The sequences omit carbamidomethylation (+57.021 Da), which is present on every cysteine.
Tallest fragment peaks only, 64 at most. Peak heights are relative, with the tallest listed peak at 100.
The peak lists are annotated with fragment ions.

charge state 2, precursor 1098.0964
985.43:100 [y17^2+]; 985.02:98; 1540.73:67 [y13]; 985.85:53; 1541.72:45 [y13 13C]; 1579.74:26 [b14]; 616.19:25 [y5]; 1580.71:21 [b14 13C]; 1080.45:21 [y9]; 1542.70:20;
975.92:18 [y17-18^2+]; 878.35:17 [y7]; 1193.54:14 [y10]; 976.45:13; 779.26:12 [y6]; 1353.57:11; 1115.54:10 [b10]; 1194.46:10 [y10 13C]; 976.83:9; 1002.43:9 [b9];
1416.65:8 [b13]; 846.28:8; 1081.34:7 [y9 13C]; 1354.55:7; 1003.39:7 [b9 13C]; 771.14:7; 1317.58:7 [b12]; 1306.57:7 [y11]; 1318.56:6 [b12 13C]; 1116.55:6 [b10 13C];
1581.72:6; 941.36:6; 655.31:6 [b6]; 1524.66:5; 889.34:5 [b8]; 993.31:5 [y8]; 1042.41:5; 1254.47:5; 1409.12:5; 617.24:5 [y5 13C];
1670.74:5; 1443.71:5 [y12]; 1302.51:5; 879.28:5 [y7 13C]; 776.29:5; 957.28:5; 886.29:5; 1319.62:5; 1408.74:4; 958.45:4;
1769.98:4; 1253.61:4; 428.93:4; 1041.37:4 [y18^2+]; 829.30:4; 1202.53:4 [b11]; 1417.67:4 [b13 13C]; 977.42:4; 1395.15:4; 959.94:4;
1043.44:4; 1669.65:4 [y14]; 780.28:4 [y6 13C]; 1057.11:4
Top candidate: LLPTTEPHLLSDVYPQIMK [confident, 99%]
Modifications: none | Formula: C101H163N23O29S | Monoisotopic mass: 2194.1708 Da | Mass error: +3.4 ppm | Explained intensity: 60% | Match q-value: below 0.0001 | Neutral mass: 2194.178 Da | Order taken from the database: P3-T5, P15-K19

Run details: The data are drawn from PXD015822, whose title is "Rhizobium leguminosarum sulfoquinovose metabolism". Sample species: Rhizobium cf. leguminosarum. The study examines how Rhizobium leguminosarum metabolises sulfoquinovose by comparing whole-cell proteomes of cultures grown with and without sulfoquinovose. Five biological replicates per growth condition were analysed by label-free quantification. Whole-cell lysates in SDS buffer, acetone precipitation, urea/thiourea resuspension, TCEP reduction, chloroacetamide alkylation, overnight trypsin digestion, C18 StageTip cleanup; label-free DDA on LTQ Orbitrap Elite. Experimental condition: material: whole cell lysate; treatment: sulfoquinovose. Digest: trypsin. Spectra were recorded on LTQ Orbitrap Elite using CID fragmentation. Fragments were measured at unit resolution, so match them within 0.5 m/z.